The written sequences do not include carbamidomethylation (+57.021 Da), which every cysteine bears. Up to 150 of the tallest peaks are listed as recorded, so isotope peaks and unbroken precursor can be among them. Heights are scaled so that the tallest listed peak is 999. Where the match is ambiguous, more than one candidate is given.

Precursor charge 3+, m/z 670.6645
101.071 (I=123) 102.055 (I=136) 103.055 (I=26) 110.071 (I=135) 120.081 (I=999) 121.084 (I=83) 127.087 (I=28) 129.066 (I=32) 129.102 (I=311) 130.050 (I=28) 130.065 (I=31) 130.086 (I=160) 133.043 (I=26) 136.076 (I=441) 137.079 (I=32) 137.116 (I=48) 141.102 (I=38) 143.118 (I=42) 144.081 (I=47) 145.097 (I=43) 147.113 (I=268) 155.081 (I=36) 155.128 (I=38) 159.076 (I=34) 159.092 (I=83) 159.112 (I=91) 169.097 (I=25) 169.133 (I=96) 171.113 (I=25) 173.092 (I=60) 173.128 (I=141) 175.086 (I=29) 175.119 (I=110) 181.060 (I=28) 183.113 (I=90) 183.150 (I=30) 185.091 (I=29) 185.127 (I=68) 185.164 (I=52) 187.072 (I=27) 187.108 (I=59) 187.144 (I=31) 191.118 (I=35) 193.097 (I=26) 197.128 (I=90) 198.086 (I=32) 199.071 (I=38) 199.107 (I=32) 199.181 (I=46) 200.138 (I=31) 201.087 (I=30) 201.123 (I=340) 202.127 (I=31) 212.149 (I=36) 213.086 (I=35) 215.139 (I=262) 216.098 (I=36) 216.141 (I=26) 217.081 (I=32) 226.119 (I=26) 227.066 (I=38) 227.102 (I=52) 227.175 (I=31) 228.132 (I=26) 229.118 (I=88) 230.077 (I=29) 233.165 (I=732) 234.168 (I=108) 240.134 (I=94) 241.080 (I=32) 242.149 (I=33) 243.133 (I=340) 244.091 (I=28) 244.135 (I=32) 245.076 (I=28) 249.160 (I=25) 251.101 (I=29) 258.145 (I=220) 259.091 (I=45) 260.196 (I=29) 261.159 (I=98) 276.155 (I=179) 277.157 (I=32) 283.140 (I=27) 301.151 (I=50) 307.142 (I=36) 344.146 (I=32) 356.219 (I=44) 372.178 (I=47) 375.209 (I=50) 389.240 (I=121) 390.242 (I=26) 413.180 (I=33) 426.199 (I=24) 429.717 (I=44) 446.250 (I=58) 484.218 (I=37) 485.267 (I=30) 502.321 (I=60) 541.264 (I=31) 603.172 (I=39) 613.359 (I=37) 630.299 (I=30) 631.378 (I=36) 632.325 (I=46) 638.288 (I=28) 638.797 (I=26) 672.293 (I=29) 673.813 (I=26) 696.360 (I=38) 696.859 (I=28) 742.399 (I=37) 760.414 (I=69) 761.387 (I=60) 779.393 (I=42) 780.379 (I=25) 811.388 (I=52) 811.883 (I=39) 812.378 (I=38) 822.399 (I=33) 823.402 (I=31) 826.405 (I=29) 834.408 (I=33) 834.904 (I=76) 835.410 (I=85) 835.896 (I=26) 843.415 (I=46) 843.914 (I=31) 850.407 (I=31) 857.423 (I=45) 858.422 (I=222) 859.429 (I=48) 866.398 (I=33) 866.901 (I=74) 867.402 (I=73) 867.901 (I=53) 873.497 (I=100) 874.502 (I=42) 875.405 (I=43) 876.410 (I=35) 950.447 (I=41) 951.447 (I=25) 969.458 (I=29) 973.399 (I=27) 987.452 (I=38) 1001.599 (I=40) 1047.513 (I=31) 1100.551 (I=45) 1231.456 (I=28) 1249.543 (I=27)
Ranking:
* FIQDDNM[+15.9949]EKLEEIIEK (99%)
PTMs: oxidation on M7
Calculated monoisotopic mass: 2008.9663 Da
Matched intensity: 43%
Bonds covered: 11 of 15
Protein: Cytochrome P450 4X1 (CYP4X1, Q8N118)
Taxon: Homo sapiens
Order not fixed by the main ion series: F1-I2, N6-E8
Labelled peaks:
101.071: immonium Q
102.055: immonium E
120.081: immonium F
121.084: immonium F M+1
129.102: y1-H2O
130.086: y1-NH3
147.113: y1
233.165: a2
234.168: a2 M+1
258.145: y2-H2O
261.159: b2
276.155: y2
277.157: y2 M+1
356.219: internal EII
372.178: internal LEE
389.240: y3
390.242: y3 M+1
502.321: y4
541.264: y13+++
613.359: y5-H2O
631.378: y5
696.360: y11++
696.859: y11++ M+1
742.399: y6-H2O
760.414: y6
811.388: b13++
811.883: b13++ M+1
812.378: b13++ M+2
843.415: y14-CH4SO++
843.914: y14-CH4SO++ M+1
866.398: y14-H2O++
866.901: y14-NH3++
867.402: y14-NH3++ M+1
867.901: y14-NH3++ M+2
873.497: y7
874.502: y7 M+1
875.405: y14++
1001.599: y8

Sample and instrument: The sample under study is from Homo sapiens. The protease used was trypsin. Fragmentation type: HCD.